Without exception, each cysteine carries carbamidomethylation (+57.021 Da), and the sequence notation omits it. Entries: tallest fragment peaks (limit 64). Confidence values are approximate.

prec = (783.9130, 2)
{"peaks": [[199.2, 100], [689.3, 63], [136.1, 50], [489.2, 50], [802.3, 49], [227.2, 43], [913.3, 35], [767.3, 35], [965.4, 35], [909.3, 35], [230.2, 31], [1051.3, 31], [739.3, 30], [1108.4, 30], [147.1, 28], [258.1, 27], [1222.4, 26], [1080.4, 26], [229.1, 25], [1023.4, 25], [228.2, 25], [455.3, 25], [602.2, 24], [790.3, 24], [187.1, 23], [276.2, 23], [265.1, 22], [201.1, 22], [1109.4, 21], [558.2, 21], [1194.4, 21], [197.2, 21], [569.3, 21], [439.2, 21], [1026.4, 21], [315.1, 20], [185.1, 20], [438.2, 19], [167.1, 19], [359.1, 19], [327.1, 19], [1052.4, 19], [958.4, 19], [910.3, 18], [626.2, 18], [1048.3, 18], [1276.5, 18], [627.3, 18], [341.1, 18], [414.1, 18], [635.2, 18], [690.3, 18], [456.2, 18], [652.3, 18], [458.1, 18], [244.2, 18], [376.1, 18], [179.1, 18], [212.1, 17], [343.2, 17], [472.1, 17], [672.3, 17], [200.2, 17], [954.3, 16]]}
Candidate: LINNM[+15.9949]YISINVEK - near certain
Modified residues: oxidation on M5; Molecular formula: C69H115N17O22S; Precursor error: -0.6 ppm; Bond coverage: 8 of 12; Precursor neutral mass: 1565.811 Da
What each peak is: 199.2 a2, 689.3 y6, 136.1 immonium Y, 489.2 y4, 802.3 y7, 227.2 b2, 965.4 y8 or b8, 147.1 y1, 258.1 y2-H2O, 455.3 b4, 602.2 b5 or y5, 276.2 y2, 438.2 b4-NH3, 341.1 b3, 690.3 y6 isotope, 472.1 y4-NH3, 672.3 y6-NH3

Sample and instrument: The analysed material came from Plasmodium berghei anka. The sample: strain: ANKA; extract: anti-HA co-immunoprecipitation. Fragments were measured at unit resolution, so match them within 0.5 m/z.